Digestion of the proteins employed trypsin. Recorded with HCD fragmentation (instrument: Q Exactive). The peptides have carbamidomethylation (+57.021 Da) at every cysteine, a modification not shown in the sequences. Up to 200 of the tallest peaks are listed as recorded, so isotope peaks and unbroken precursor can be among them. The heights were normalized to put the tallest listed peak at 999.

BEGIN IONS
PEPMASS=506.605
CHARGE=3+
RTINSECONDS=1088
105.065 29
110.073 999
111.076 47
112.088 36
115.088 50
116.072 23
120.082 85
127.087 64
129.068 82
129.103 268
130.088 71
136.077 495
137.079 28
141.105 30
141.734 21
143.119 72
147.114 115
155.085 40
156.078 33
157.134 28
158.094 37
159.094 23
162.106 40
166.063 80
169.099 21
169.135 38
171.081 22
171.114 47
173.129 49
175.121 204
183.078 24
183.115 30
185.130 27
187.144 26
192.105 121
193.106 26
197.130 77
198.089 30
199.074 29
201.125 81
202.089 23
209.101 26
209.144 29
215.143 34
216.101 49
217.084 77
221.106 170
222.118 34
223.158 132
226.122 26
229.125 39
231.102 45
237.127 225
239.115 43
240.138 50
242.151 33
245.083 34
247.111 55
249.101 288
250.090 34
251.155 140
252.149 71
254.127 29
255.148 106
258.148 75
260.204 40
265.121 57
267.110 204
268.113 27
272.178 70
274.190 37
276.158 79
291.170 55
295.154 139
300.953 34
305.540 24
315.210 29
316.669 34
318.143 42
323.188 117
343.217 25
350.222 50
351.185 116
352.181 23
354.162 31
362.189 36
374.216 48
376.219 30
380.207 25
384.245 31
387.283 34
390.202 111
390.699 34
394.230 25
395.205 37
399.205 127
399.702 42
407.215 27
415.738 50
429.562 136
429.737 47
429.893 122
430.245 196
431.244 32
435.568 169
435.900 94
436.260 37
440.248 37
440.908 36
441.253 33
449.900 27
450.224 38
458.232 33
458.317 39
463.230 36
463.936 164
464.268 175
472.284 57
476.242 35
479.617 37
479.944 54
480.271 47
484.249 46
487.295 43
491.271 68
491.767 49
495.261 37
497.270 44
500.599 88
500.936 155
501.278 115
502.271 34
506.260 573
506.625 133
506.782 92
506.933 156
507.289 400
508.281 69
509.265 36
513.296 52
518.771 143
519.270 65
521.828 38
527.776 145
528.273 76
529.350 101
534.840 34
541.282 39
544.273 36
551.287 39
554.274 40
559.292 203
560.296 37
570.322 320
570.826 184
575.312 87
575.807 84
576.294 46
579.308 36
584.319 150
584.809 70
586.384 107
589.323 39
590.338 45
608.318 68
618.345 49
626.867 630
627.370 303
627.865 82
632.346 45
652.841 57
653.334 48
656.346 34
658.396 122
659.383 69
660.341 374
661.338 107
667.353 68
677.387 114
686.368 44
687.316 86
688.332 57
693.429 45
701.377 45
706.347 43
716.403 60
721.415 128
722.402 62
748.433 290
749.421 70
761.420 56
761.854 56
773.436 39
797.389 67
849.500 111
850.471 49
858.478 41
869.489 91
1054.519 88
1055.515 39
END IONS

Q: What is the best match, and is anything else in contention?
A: GGVHISGLHTESAPR, probability 99%

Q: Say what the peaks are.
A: 110.073 [imm H], 111.076 [imm H iso1], 112.088 [imm R-NH3], 158.094 [y1-NH3], 175.121 [y1], 240.138 [internal ISG-H2O], 255.148 [y2-NH3], 258.148 [internal ISG], 272.178 [y2], 276.158 [b6²⁺], 323.188 [a4], 343.217 [y3], 350.222 [internal VHI], 351.185 [b4], 390.202 [y7-H2O²⁺], 399.205 [y7²⁺], 429.737 [b9²⁺], 430.245 [y4], 431.244 [y4 iso1], 435.568 [y12³⁺], 435.900 [y12³⁺ iso1], 464.268 [b5], 480.271 [b10²⁺], 484.249 [y9²⁺], 500.599 [precursor-H2O³⁺], 500.936 [precursor-NH3³⁺], 518.771 [y10-H2O²⁺], 519.270 [y10-H2O²⁺ iso1], 527.776 [y10²⁺], 528.273 [y10²⁺ iso1], 541.282 [y5-H2O], 559.292 [y5], 560.296 [y5 iso1], 575.312 [y11-H2O²⁺], 584.319 [y11²⁺], 608.318 [b7], 652.841 [y12²⁺], 660.341 [y6], 721.415 [b8], 797.389 [y7], 858.478 [b9]